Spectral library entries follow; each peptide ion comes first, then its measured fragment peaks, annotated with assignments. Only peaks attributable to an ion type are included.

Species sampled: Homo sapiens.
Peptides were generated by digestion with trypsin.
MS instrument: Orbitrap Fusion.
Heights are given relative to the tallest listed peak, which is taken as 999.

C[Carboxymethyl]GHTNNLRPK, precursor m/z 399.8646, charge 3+
<pre>
110.071/999 <immonium H>
112.087/115 <immonium R-NH3>
129.102/591 <y1-H2O>
130.087/257 <y1-NH3>
134.027/324 <a1>
147.113/349 <y1>
191.050/76 <a2>
226.156/207 <y2-H2O>
244.167/419 <y2>
338.093/141 <b3-H2O>
356.105/148 <b3>
382.256/178 <y3-H2O>
383.243/169 <y3-NH3>
439.141/92 <b4-H2O>
513.355/329 <y4>
553.185/80 <b5-H2O>
554.176/96 <b5-NH3>
610.372/81 <y5-NH3>
627.398/181 <y5>
685.246/81 <b6>
724.411/78 <y6-NH3>
741.446/84 <y6>
825.464/98 <y7-NH3>
842.490/134 <y7>
</pre>
P(correct): 99%